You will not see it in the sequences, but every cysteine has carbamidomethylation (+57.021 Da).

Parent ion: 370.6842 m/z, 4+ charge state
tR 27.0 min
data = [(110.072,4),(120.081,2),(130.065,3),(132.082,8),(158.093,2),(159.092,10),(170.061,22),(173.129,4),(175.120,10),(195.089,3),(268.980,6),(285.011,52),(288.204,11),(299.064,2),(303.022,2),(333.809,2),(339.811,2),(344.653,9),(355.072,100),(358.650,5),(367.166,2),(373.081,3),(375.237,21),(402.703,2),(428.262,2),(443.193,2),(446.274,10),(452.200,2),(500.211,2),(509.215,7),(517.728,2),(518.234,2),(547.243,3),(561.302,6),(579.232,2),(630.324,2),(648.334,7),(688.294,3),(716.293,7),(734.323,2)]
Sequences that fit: unassigned

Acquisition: The sample was sourced from Homo sapiens. Protein cleavage by trypsin. How were the ions fragmented? By HCD.